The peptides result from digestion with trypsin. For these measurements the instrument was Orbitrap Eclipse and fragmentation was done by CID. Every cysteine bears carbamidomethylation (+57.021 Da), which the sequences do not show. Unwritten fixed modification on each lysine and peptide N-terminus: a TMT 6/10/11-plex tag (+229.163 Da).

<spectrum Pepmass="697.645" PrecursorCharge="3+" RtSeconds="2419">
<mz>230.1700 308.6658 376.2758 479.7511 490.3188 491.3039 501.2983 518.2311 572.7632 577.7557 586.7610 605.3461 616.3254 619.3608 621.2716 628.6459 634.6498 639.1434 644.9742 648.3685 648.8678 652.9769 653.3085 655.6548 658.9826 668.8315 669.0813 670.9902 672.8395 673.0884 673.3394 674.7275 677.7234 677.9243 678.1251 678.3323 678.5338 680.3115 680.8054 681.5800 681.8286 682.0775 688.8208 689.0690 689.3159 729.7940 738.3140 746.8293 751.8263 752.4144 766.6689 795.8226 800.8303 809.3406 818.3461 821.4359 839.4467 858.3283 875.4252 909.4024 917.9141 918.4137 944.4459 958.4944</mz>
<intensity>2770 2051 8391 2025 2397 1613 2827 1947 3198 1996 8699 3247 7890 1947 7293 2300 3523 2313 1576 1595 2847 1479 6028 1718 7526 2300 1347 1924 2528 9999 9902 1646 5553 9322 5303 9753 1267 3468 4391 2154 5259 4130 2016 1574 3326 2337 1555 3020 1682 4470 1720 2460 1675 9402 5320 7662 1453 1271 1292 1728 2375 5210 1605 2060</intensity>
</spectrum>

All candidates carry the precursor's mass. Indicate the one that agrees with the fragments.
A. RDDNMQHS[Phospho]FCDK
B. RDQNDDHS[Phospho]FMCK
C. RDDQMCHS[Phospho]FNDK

C fits best.

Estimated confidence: 0.99
Assigned peaks:
y1 376.2758
y2 491.3039
y3 605.3461
y4 752.4144
y10^2 795.8226
b2 501.2983
b3 616.3254
b3^2 308.6658
b5 875.4252
b6^2 518.2311
b7^2 586.7610
b11^2 858.3283
y5-H3PO4 821.4359
y6-H3PO4 958.4944
y6-H3PO4^2 479.7511
y9-H3PO4^2 689.3159
y9-NH3^2 729.7940
y10-H3PO4^2 746.8293
b7-H2O^2 577.7557
b8-H3PO4^2 621.2716
b10-H3PO4^2 751.8263
b11-H3PO4^2 809.3406
intact tag 230.1700